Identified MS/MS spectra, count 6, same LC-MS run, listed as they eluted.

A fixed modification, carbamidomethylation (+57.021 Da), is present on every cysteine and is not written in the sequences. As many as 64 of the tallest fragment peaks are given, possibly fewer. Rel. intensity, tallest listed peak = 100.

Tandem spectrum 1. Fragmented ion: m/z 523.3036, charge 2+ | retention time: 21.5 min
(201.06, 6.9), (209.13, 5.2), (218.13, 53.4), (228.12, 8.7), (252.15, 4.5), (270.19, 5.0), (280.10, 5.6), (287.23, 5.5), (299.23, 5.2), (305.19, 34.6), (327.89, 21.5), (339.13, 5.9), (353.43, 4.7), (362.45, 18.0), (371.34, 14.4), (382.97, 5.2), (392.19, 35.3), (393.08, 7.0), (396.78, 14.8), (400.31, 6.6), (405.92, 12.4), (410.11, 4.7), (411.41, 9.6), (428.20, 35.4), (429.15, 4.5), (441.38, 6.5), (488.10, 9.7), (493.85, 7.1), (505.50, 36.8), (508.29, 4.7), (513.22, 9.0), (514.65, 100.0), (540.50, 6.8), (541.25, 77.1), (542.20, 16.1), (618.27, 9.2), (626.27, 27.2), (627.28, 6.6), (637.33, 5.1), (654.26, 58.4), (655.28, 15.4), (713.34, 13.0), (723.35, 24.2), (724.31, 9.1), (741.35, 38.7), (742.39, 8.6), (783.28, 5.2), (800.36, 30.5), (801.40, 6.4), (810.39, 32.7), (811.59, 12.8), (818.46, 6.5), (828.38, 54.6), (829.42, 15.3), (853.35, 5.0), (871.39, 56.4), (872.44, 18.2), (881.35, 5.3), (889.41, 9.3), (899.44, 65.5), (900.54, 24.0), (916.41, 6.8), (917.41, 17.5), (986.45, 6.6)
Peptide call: RAAELLSSAK
Est. probability: 0.99
Lower-ranked matches: -
Organism: Bacillus subtilis
Neutral mass: 1044.593 Da
Order not fixed by the main ion series: none
What each peak is: 201.06: y2-17, 218.13: y2, 228.12: b2, 299.23: b3, 305.19: y3, 327.89: b6^2, 371.34: b7^2, 392.19: y4, 393.08: y4 M+1, 400.31: a4, 410.11: b4-18, 428.20: b4, 429.15: b4 M+1, 514.65: prec-18^2, 541.25: b5, 542.20: b5 M+1, 618.27: y6, 637.33: b6-17, 654.26: b6, 655.28: b6 M+1, 723.35: b7-18, 741.35: b7, 742.39: b7 M+1, 810.39: b8-18, 811.59: b8-18 M+1, 818.46: y8, 828.38: b8, 829.42: b8 M+1, 881.35: b9-18, 889.41: y9, 899.44: b9, 900.54: b9 M+1

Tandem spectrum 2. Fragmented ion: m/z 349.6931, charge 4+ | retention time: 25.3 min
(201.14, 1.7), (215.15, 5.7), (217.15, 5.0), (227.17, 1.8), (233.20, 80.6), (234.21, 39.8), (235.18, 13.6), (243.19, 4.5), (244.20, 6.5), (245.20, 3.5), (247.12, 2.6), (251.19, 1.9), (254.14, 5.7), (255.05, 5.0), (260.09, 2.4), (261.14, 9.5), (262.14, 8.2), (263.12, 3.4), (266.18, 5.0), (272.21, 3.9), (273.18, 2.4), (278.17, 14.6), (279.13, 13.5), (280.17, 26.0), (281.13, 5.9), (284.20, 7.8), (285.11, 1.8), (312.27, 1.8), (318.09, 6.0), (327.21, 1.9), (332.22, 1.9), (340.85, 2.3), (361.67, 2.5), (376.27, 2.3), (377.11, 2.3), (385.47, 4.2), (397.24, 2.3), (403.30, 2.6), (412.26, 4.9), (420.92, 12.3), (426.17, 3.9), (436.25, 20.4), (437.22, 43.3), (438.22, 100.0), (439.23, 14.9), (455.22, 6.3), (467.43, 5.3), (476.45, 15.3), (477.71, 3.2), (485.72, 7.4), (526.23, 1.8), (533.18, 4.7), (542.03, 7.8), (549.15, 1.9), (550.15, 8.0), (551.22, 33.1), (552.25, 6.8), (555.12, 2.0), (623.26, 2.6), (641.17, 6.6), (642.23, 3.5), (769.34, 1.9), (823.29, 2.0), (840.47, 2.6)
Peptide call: EALLEAKDEIHK
Est. probability: 0.90
Lower-ranked matches: -
Organism: Bacillus subtilis
Neutral mass: 1394.743 Da
Order not fixed by the main ion series: E1-L3, L4-E5, A6-E9, H11-K12
What each peak is: 266.18: y2-18, 284.20: y2, 397.24: y3, 420.92: y7^2, 476.45: y8-18^2, 542.03: y9^2, 840.47: y7

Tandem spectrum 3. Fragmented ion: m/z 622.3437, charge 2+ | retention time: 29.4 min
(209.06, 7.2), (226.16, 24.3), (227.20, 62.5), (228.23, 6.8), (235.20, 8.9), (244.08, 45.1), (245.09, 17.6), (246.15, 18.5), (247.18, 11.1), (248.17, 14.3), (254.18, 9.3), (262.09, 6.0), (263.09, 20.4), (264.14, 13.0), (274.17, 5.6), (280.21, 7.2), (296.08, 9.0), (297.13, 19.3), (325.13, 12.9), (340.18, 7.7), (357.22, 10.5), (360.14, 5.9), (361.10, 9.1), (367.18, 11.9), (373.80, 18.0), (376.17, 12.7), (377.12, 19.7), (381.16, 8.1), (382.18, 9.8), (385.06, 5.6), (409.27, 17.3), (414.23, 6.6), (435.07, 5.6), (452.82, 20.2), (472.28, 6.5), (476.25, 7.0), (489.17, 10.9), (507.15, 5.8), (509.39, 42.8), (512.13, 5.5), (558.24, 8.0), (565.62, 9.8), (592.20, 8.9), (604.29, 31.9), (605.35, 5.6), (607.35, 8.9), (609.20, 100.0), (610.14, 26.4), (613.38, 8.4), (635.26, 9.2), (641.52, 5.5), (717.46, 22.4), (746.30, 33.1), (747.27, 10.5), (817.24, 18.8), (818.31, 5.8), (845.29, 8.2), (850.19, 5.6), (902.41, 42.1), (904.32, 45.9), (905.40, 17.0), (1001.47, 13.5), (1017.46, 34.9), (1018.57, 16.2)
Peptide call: LLLSAHPSYSR
Est. probability: 0.99
Lower-ranked matches: -
Organism: Bacillus subtilis
Neutral mass: 1242.673 Da
Order not fixed by the main ion series: S8-Y9, S10-R11
What each peak is: 209.06: b2-18, 227.20: b2, 244.08: y2-18, 262.09: y2, 340.18: b3, 373.80: y6^2, 409.27: b4-18 or y7^2, 452.82: y8^2, 509.39: y9^2, 512.13: y4, 592.20: y5-17, 607.35: a6, 609.20: y5, 610.14: y5 M+1, 613.38: prec-18^2, 635.26: b6, 746.30: y6, 747.27: y6 M+1, 817.24: y7, 818.31: y7 M+1, 904.32: y8, 905.40: y8 M+1, 1017.46: y9, 1018.57: y9 M+1

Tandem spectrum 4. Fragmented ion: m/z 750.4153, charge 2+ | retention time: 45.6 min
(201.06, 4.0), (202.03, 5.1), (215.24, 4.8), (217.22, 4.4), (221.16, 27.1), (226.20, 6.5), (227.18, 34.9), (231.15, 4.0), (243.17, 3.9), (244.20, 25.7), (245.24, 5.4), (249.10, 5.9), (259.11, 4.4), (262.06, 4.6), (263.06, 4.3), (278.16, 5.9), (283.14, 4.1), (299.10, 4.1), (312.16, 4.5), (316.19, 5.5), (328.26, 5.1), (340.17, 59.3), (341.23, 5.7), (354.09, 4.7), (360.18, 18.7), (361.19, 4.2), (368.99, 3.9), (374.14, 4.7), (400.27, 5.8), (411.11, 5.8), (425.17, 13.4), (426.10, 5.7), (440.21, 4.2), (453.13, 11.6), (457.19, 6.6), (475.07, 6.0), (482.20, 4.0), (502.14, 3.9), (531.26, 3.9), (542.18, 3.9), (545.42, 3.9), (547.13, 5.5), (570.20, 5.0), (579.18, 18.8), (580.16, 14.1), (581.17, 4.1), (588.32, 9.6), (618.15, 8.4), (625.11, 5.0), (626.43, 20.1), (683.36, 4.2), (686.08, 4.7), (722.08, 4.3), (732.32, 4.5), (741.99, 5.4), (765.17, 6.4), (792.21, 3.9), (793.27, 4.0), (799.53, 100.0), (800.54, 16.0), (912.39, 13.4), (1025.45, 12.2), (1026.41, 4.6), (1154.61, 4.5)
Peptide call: TFPELIPLNDGKR
Est. probability: 0.99
Lower-ranked matches: -
Organism: Bacillus subtilis
Neutral mass: 1498.816 Da
Order not fixed by the main ion series: T1-F2, E4-L5, P7-D10, G11-R13
What each peak is: 221.16: a2, 231.15: b2-18, 249.10: b2, 360.18: y3, 361.19: y3 M+1, 570.20: b5-18, 588.32: b5, 626.43: y11^2, 683.36: b6-18, 799.53: y7, 800.54: y7 M+1, 912.39: y8, 1025.45: y9 or b9, 1154.61: y10

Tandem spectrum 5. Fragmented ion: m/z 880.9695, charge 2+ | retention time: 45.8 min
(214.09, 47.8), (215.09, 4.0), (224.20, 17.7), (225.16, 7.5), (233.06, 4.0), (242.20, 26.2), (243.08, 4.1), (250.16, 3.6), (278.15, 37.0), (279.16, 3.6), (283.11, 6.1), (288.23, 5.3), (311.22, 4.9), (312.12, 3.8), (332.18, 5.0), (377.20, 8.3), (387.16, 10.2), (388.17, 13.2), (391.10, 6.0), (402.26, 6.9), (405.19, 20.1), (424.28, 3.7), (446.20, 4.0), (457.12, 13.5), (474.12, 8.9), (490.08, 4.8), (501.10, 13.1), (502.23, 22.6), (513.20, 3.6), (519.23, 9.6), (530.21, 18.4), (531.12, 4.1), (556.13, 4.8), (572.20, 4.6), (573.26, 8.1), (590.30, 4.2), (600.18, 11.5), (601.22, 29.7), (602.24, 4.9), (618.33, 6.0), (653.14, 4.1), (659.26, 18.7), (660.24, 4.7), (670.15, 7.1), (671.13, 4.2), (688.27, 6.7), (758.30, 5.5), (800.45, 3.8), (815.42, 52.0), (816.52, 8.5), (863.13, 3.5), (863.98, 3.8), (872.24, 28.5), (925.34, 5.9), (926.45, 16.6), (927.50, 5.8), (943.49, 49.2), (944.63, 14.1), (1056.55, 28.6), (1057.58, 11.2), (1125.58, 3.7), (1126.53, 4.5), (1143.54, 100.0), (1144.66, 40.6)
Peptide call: QLYNVSIQGVEQNLR
Est. probability: 0.99
Lower-ranked matches: -
Organism: Bacillus subtilis
Neutral mass: 1759.924 Da
Order not fixed by the main ion series: Q1-L2, L14-R15
What each peak is: 214.09: a2, 224.20: b2-18, 242.20: b2, 288.23: y2, 377.20: a3, 387.16: b3-18, 388.17: b3-17, 402.26: y3, 405.19: b3, 501.10: b4-18, 502.23: b4-17, 513.20: y4-17, 519.23: b4, 530.21: y4, 531.12: y4 M+1, 590.30: a5, 600.18: b5-18, 601.22: b5-17, 602.24: b5-17 M+1, 618.33: b5, 659.26: y5, 660.24: y5 M+1, 688.27: b6-17, 758.30: y6, 800.45: b7-18, 815.42: y7, 816.52: y7 M+1, 872.24: prec-18^2, 926.45: y8-17, 927.50: y8-17 M+1, 943.49: y8, 944.63: y8 M+1, 1056.55: y9, 1057.58: y9 M+1, 1125.58: y10-18, 1126.53: y10-17, 1143.54: y10, 1144.66: y10 M+1

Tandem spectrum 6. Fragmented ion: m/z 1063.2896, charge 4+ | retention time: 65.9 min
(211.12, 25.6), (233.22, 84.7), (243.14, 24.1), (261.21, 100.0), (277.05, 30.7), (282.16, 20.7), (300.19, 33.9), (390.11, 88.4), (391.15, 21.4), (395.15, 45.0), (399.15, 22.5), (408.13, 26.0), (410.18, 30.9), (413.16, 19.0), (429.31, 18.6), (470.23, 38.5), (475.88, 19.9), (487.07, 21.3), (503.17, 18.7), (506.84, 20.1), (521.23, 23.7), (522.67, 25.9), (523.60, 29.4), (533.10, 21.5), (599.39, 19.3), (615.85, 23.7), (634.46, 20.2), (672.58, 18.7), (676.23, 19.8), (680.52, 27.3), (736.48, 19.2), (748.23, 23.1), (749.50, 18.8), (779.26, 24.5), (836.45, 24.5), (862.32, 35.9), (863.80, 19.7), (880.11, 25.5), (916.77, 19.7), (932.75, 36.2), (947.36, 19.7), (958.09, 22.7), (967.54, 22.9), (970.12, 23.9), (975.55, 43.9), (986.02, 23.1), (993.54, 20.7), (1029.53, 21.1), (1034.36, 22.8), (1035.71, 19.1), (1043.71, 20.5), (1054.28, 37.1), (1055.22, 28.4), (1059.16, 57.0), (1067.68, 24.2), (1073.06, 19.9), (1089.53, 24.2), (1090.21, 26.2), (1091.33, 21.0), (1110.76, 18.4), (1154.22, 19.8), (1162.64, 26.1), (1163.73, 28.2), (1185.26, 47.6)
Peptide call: DRYEAIGGISPLAKITEEQAHNLEQHLNEIQDEITFK
Est. probability: 0.85
Lower-ranked matches: DRYEAIGGISPLAQITEQQAHNLEQHLNEIQDEITFK as its M+1 isotope (0.05)
More than one sequence is compatible with the scan.
Neutral mass: 4249.129 Da
Order not fixed by the main ion series: D1-I6, S10-A13, I15-E18, A20-H21, N22-N28, I30-I34, T35-K37
What each peak is for the leading candidate: 395.15: y3, 672.58: b13^2, 736.48: b14^2, 748.23: b6, 862.32: b8, 975.55: b9, 986.02: y16^2, 993.54: y8, 1043.71: b28^3, 1090.21: y18^2, 1154.22: y19^2

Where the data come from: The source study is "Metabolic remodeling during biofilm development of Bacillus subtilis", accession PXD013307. Sample: Bacillus subtilis subsp. subtilis NCIB 3610 = ATCC 6051 = DSM 10. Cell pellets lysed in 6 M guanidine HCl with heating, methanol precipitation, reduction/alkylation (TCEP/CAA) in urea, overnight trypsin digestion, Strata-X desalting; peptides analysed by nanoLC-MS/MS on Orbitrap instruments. Experimental condition: strain: NCIB 3610; material: pellicle biofilm cells; time: 32 h. The digestion used trypsin. Peptides were fragmented with HCD. Fragment masses are of low resolution, good to about 0.5 m/z.